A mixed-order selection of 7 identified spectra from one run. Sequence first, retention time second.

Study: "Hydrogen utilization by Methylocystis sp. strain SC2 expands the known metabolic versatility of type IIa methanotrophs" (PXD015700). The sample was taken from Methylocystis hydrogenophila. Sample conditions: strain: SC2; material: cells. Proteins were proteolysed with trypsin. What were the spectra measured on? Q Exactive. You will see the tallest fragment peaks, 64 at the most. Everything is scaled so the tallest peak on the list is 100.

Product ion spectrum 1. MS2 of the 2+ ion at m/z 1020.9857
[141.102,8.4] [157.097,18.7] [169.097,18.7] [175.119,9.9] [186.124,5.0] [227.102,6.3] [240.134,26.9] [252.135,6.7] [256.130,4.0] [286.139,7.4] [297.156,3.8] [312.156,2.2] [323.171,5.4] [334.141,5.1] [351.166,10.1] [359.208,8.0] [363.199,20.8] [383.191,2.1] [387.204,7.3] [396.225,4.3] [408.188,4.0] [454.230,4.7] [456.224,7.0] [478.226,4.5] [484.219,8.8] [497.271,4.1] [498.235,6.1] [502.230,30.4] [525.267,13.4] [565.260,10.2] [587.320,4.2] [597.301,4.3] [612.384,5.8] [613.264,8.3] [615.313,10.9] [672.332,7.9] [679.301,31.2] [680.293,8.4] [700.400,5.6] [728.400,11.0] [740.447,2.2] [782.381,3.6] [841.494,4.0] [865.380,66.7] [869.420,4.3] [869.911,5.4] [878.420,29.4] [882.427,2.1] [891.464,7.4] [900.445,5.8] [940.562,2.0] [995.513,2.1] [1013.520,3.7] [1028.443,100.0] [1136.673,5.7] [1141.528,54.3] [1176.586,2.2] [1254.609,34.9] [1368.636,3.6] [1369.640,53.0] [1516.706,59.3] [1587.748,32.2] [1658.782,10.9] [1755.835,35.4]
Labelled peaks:
| m/z | ion |
|---|---|
| 141.102 | internal-PA-CO |
| 157.097 | b2 |
| 169.097 | internal-PA |
| 175.119 | y1 |
| 227.102 | internal-EP |
| 240.134 | internal-PAA |
| 286.139 | b3 |
| 334.141 | internal-AFD |
| 363.199 | y3 |
| 383.191 | b4 |
| 387.204 | internal-PAAF |
| 454.230 | b5 |
| 478.226 | y4 |
| 497.271 | a6 |
| 502.230 | internal-PAAFD |
| 525.267 | b6 |
| 565.260 | y5 |
| 615.313 | internal-PAAFDL |
| 672.332 | b7 |
| 679.301 | y6 |
| 865.380 | y7 |
| 869.420 | y15-H2O^2 |
| 869.911 | y15-NH3^2 |
| 878.420 | y15^2 |
| 882.427 | b9-H2O |
| 900.445 | b9 |
| 995.513 | b10-H2O |
| 1028.443 | y8 |
| 1141.528 | y9 |
| 1176.586 | b11 |
| 1254.609 | y10 |
| 1369.640 | y11 |
| 1516.706 | y12 |
| 1587.748 | y13 |
| 1658.782 | y14 |
| 1755.835 | y15 |
Proposed sequence: GVEPAAFDLLYWNSDSTR (very strong, 99%)
Elution time: 104.5 minutes

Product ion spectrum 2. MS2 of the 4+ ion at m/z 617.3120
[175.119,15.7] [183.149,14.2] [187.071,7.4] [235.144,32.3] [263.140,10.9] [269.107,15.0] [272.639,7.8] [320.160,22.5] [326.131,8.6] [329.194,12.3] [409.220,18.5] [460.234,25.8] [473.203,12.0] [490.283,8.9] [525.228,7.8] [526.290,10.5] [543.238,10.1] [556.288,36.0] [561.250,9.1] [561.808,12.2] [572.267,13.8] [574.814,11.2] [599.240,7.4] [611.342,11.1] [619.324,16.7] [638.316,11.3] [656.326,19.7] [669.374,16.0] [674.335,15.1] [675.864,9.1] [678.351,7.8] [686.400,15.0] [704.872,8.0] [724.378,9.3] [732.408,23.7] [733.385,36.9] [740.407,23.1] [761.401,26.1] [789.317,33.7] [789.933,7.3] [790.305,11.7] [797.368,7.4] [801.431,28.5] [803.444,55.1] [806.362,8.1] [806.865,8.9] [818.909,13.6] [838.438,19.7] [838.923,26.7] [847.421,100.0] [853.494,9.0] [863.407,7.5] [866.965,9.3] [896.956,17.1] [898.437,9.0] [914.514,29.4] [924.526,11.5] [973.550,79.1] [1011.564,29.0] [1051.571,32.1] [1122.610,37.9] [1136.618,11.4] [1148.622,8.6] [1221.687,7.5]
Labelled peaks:
| m/z | ion |
|---|---|
| 175.119 | y1 |
| 187.071 | internal-GE |
| 329.194 | y3 |
| 460.234 | y4 |
| 526.290 | y9^2 |
| 543.238 | b6-H2O |
| 556.288 | y5-NH3 |
| 561.250 | b6 |
| 561.808 | y10^2 |
| 611.342 | y11^2 |
| 656.326 | b7-H2O |
| 669.374 | y6-NH3 |
| 674.335 | b7 |
| 675.864 | y12^2 |
| 686.400 | y6 |
| 724.378 | y13-NH3^2 |
| 761.401 | y14^2 |
| 801.431 | y7 |
| 818.909 | y15^2 |
| 847.421 | y16^2 |
| 896.956 | y17^2 |
| 914.514 | y8 |
| 1051.571 | y9 |
| 1122.610 | y10 |
| 1221.687 | y11 |
Proposed sequence: TSVGESLVGDGNEVAHIDLIMGPR (very strong, 99%)
Elution time: 91.7 minutes

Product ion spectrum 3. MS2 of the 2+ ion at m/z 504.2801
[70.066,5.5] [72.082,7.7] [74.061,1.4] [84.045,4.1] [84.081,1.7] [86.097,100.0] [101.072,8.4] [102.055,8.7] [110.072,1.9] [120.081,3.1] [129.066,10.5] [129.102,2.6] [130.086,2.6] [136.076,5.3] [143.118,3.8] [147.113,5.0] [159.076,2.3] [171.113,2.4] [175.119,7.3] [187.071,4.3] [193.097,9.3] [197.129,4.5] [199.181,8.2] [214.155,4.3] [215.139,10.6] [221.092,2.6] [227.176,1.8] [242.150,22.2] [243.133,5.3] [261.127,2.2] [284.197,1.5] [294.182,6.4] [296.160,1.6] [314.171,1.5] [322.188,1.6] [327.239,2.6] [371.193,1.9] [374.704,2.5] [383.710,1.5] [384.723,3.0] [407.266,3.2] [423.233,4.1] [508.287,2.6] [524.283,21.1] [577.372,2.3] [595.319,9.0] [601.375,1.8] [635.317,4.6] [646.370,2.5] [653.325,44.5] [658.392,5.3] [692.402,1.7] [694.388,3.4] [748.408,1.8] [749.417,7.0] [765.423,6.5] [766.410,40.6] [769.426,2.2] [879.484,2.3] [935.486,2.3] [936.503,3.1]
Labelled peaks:
| m/z | ion |
|---|---|
| 74.061 | imm. T |
| 84.045 | imm. E-H2O |
| 86.097 | imm. L/I |
| 101.072 | a2 |
| 102.055 | imm. E |
| 120.081 | imm. F |
| 129.066 | b2 |
| 143.118 | internal-GI-CO |
| 171.113 | internal-GI |
| 175.119 | y1 |
| 199.181 | internal-II-CO |
| 214.155 | a3 |
| 215.139 | internal-IE-CO |
| 227.176 | internal-II |
| 242.150 | b3 |
| 243.133 | internal-IE |
| 284.197 | internal-GII |
| 322.188 | y2 |
| 374.704 | y6-H2O^2 |
| 383.710 | y6^2 |
| 423.233 | y3 |
| 524.283 | y4 |
| 635.317 | y5-H2O |
| 653.325 | y5 |
| 766.410 | y6 |
Proposed sequence: AGIIETTFR (very strong, 99%)
Likely also present: AGEGDGLLFK, charge 2, m/z 503.76; its peaks: y1 147.113, y2 294.182, y3 407.266, y5 577.372, y6 692.402, y7 749.417, y9 935.486
Elution time: 57.5 minutes

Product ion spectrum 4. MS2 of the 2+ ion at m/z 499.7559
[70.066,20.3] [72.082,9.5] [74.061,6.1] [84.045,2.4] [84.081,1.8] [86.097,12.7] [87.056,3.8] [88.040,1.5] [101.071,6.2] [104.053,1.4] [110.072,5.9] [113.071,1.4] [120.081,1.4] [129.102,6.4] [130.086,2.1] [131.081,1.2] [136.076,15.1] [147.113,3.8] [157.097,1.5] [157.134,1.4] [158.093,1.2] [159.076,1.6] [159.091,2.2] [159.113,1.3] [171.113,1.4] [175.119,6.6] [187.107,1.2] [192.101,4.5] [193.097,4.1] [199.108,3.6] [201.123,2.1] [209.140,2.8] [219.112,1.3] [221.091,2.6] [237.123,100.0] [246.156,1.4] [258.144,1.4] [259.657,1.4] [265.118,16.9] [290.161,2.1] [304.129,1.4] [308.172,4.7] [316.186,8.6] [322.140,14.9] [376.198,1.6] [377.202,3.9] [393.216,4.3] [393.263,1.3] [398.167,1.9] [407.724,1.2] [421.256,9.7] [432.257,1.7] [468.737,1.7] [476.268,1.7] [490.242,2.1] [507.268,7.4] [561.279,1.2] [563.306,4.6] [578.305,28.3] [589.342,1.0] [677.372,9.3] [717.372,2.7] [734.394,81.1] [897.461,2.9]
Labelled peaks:
| m/z | ion |
|---|---|
| 72.082 | imm. V |
| 74.061 | a1 |
| 87.056 | imm. N |
| 120.081 | imm. F |
| 129.102 | internal-GV-CO |
| 136.076 | imm. Y |
| 157.097 | internal-GV |
| 158.093 | y1-NH3 |
| 171.113 | internal-VA |
| 175.119 | y1 |
| 193.097 | internal-YG-CO |
| 219.112 | internal-FA |
| 221.091 | internal-YG |
| 237.123 | a2 |
| 246.156 | y2 |
| 265.118 | b2 |
| 304.129 | b3-H2O |
| 322.140 | b3 |
| 376.198 | y3-NH3 |
| 490.242 | y4-NH3 |
| 507.268 | y4 |
| 561.279 | y5-NH3 |
| 578.305 | y5 |
| 677.372 | y6 |
| 717.372 | y7-NH3 |
| 734.394 | y7 |
| 897.461 | y8 |
Proposed sequence: TYGVANFAR (very strong, 99%)
Elution time: 47.0 minutes

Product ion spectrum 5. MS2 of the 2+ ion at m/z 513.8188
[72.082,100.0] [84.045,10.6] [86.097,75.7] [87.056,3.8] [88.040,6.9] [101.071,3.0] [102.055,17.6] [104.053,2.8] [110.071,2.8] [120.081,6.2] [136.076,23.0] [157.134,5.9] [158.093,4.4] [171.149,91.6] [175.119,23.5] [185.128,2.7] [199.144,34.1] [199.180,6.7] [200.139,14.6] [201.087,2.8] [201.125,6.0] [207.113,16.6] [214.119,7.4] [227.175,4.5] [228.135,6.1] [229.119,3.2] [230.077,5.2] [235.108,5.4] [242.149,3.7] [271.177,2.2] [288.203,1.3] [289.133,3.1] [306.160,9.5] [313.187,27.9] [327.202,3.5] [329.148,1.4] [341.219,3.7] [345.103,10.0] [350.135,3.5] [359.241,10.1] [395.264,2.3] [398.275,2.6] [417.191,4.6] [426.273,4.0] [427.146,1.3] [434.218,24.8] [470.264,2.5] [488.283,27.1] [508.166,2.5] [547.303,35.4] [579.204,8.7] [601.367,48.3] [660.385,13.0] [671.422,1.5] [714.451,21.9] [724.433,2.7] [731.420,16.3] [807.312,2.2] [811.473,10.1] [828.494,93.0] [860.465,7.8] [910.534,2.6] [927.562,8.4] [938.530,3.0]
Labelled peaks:
| m/z | ion |
|---|---|
| 72.082 | imm. V |
| 84.045 | imm. E-H2O |
| 86.097 | imm. L/I |
| 87.056 | imm. N |
| 102.055 | imm. E |
| 157.134 | internal-AL-CO |
| 158.093 | y1-NH3 |
| 171.149 | a2 |
| 175.119 | y1 |
| 185.128 | internal-AL |
| 199.144 | b2 |
| 199.180 | internal-LL-CO |
| 200.139 | internal-NL-CO |
| 201.087 | internal-EA |
| 214.119 | internal-VN |
| 227.175 | internal-LL |
| 228.135 | internal-NL |
| 271.177 | y2-NH3 |
| 288.203 | y2 |
| 313.187 | b3 |
| 327.202 | internal-VNL |
| 341.219 | internal-NLL |
| 359.241 | y3 |
| 398.275 | a4 |
| 426.273 | b4 |
| 470.264 | internal-NLLE |
| 488.283 | y4 |
| 601.367 | y5 |
| 714.451 | y6 |
| 811.473 | y7-NH3 |
| 828.494 | y7 |
| 910.534 | y8-NH3 |
| 927.562 | y8 |
Proposed sequence: VVNLLEALR (very strong, 99%)
Elution time: 89.5 minutes

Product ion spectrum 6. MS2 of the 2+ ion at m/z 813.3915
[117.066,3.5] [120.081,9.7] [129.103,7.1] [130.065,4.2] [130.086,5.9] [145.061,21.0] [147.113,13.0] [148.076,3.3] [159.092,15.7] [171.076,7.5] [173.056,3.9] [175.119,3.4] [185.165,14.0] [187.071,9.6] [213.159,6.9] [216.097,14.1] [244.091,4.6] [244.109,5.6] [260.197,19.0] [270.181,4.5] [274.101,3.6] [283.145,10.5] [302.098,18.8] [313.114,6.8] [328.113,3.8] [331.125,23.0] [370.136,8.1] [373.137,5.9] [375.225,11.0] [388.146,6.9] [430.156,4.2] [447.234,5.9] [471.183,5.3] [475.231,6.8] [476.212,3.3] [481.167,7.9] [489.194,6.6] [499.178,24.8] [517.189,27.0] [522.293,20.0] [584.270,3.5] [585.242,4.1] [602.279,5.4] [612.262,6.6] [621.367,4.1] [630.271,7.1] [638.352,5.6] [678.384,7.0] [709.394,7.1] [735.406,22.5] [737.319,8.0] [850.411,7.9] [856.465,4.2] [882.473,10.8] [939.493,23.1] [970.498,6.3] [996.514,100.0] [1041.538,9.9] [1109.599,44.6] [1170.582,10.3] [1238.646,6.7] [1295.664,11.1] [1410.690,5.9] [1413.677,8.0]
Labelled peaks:
| m/z | ion |
|---|---|
| 117.066 | a2 |
| 120.081 | imm. F |
| 129.103 | y1-H2O |
| 130.086 | y1-NH3 |
| 145.061 | b2 |
| 147.113 | y1 |
| 173.056 | internal-DG |
| 187.071 | internal-AD |
| 216.097 | b3 |
| 244.091 | internal-GAD |
| 260.197 | y2 |
| 302.098 | internal-DGE |
| 313.114 | b4-H2O |
| 331.125 | b4 |
| 370.136 | b5-H2O |
| 373.137 | internal-ADGE |
| 375.225 | y3 |
| 388.146 | b5 |
| 489.194 | a6 |
| 499.178 | b6-H2O |
| 517.189 | b6 |
| 522.293 | y4 |
| 602.279 | a7 |
| 612.262 | b7-H2O |
| 621.367 | y5 |
| 630.271 | b7 |
| 678.384 | y6 |
| 735.406 | y7 |
| 882.473 | y8 |
| 939.493 | y9 |
| 996.514 | y10 |
| 1109.599 | y11 |
| 1238.646 | y12 |
| 1295.664 | y13 |
| 1410.690 | y14 |
Proposed sequence: SGADGEIGGFGGVFDLK (very strong, 99%)
Elution time: 91.8 minutes

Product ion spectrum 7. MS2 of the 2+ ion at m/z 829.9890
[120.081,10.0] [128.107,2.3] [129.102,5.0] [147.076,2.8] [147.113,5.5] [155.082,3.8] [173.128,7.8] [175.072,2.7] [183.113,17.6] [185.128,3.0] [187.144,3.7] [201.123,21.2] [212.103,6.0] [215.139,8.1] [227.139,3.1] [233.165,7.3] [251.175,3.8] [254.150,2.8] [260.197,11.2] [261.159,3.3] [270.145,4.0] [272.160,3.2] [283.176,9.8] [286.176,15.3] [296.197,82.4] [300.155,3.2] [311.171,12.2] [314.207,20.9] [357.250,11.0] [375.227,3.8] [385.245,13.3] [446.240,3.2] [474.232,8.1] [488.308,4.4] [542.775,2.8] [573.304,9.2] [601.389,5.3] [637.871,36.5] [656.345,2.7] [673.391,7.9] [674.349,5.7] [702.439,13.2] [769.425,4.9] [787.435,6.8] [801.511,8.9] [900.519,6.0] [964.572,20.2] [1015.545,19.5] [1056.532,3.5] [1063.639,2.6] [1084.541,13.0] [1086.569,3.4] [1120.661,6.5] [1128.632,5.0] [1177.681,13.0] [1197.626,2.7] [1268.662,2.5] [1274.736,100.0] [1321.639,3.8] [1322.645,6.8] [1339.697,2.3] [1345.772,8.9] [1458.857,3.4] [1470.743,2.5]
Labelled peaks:
| m/z | ion |
|---|---|
| 129.102 | y1-H2O |
| 147.113 | y1 |
| 155.082 | internal-PG |
| 173.128 | a2 |
| 183.113 | b2-H2O |
| 185.128 | internal-LA |
| 187.144 | internal-TL-CO |
| 201.123 | b2 |
| 212.103 | internal-PGG |
| 215.139 | internal-TL |
| 260.197 | y2 |
| 286.176 | internal-TLA |
| 296.197 | b3-H2O |
| 311.171 | internal-PGGV |
| 314.207 | b3 |
| 357.250 | a4 |
| 375.227 | y3 |
| 385.245 | b4 |
| 474.232 | internal-PGGVY |
| 488.308 | y4 |
| 573.304 | internal-PGGVYV |
| 601.389 | y5 |
| 637.871 | y12^2 |
| 673.391 | y13^2 |
| 702.439 | y6 |
| 801.511 | y7 |
| 964.572 | y8 |
| 1063.639 | y9 |
| 1120.661 | y10 |
| 1177.681 | y11 |
| 1274.736 | y12 |
| 1345.772 | y13 |
| 1458.857 | y14 |
Proposed sequence: VTLAPGGVYVTLLDIK (very strong, 99%)
Elution time: 108.2 minutes